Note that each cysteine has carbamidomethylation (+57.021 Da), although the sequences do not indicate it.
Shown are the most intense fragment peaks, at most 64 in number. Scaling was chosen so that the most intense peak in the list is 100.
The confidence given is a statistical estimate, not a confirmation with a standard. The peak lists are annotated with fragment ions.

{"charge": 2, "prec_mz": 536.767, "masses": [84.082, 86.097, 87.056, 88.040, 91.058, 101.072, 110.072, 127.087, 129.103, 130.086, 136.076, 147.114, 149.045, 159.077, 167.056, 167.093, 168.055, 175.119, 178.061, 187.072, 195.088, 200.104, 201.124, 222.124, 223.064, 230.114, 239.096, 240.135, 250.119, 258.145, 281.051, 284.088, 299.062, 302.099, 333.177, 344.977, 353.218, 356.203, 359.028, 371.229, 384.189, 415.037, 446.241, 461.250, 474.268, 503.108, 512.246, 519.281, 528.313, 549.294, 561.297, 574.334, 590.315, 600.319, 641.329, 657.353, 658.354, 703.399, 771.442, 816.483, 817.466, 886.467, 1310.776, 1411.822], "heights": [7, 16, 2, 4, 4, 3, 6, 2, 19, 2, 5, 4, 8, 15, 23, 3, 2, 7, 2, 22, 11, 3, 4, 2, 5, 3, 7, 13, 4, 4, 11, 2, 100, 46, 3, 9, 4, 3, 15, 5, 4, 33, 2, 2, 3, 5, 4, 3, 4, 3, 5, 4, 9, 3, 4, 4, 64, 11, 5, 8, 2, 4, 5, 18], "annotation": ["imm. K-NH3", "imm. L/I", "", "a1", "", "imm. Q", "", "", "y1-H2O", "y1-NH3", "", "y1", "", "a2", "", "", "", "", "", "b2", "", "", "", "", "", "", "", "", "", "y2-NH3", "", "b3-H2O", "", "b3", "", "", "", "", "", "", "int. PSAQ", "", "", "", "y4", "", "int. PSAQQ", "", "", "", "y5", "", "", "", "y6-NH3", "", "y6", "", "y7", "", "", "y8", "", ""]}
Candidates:
1) DADLPSAQQK: confident, 99%
Formula: C44H73N13O18; Backbone bonds with an ion: 6 of 9; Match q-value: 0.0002; Residues the ladder does not order: D1-A2, A7-Q9

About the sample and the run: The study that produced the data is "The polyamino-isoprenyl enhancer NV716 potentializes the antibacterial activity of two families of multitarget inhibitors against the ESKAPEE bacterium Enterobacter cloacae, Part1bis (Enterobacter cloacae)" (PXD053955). The specimen is from Enterobacter cloacae. The proteins were cleaved with trypsin. Acquired on Q Exactive Plus. Note that fragments of known charge are reported as if singly charged.